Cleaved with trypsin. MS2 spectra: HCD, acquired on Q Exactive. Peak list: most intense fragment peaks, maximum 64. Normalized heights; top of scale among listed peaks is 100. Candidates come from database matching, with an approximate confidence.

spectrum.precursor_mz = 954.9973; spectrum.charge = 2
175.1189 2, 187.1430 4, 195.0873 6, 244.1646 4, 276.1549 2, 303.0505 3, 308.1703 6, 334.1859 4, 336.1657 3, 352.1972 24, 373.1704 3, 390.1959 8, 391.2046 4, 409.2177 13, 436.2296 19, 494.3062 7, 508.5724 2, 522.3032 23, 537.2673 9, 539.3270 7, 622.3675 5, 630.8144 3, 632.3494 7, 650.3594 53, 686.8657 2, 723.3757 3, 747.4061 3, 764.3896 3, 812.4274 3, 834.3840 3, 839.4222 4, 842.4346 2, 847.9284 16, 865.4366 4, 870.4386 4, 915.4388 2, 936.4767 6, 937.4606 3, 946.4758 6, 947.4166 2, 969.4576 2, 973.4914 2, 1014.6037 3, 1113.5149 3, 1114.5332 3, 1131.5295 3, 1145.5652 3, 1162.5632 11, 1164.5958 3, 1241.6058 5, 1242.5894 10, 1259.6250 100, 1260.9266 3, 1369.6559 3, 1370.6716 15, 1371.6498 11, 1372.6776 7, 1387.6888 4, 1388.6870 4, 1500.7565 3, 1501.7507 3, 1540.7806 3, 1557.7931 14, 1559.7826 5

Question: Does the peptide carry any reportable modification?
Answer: No, none.

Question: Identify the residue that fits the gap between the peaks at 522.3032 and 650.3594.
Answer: The peaks are 128.0562 apart, matching glutamine (Q) with residue mass 128.0586.

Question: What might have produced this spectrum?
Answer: TLHGLQPPEATNLFNEK
Chance of being right: 99%
Runners-up: none close

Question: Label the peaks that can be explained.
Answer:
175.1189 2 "?", 187.1430 4 "a2", 195.0873 6 "internal-HG", 244.1646 4 "?", 276.1549 2 "y2", 303.0505 3 "?", 308.1703 6 "internal-LHG", 334.1859 4 "b3-H2O", 336.1657 3 "?", 352.1972 24 "b3", 373.1704 3 "y3-NH3", 390.1959 8 "y3", 391.2046 4 "b4-H2O", 409.2177 13 "b4", 436.2296 19 "internal-HGLQ", 494.3062 7 "a5", 508.5724 2 "?", 522.3032 23 "b5", 537.2673 9 "y4", 539.3270 7 "?", 622.3675 5 "a6", 630.8144 3 "?", 632.3494 7 "b6-H2O", 650.3594 53 "b6", 686.8657 2 "b13(2+)", 723.3757 3 "?", 747.4061 3 "b7", 764.3896 3 "y6", 812.4274 3 "?", 834.3840 3 "?", 839.4222 4 "y15-NH3(2+)", 842.4346 2 "?", 847.9284 16 "y15(2+)", 865.4366 4 "y7", 870.4386 4 "?", 915.4388 2 "?", 936.4767 6 "y8", 937.4606 3 "?", 946.4758 6 "prec-NH3(2+)", 947.4166 2 "?", 969.4576 2 "?", 973.4914 2 "b9", 1014.6037 3 "?", 1113.5149 3 "?", 1114.5332 3 "?", 1131.5295 3 "?", 1145.5652 3 "y10-NH3", 1162.5632 11 "y10", 1164.5958 3 "?", 1241.6058 5 "b12-H2O", 1242.5894 10 "b12-NH3", 1259.6250 100 "b12", 1260.9266 3 "?", 1369.6559 3 "y12-H2O", 1370.6716 15 "y12-NH3", 1371.6498 11 "?", 1372.6776 7 "?", 1387.6888 4 "y12", 1388.6870 4 "y12 isotope", 1500.7565 3 "y13", 1501.7507 3 "b14-H2O", 1540.7806 3 "y14-NH3", 1557.7931 14 "y14", 1559.7826 5 "?"